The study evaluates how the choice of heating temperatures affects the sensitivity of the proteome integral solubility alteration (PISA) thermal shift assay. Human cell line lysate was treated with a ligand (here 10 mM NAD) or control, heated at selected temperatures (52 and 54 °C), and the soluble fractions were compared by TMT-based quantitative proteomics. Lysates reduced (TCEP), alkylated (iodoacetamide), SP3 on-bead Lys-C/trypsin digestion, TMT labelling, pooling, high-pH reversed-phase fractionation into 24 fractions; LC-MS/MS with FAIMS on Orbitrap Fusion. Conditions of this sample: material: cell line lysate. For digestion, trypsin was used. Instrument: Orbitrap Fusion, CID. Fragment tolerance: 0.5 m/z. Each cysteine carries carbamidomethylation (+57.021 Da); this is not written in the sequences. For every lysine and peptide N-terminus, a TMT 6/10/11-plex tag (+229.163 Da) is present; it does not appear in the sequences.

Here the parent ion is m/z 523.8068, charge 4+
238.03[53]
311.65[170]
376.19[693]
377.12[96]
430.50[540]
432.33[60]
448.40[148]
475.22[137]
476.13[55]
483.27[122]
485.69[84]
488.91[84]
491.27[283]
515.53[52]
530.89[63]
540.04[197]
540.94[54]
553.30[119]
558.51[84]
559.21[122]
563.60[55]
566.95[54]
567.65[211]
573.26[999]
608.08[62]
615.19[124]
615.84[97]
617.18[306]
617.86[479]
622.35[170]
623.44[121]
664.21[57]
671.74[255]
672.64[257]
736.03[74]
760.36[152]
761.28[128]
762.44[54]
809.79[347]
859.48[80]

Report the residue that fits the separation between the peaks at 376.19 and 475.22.
The peaks are 99.03 apart, matching valine (V) with residue mass 99.07.

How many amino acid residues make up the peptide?
14 amino acid residues.

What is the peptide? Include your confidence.
TDLSNVQELLQFVK - 99%

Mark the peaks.
ion	m/z
y2^2	238.03
y3^2	311.65
y1	376.19
y1 13C	377.12
y5^2	432.33
y2	475.22
y2 13C	476.13
y6^2	488.91
y7^2	553.30
b3	559.21
b9^2	615.19
y8^2	617.86
y3	622.35
b10^2	671.74
b11^2	736.03
b5	760.36
b12^2	809.79
b6	859.48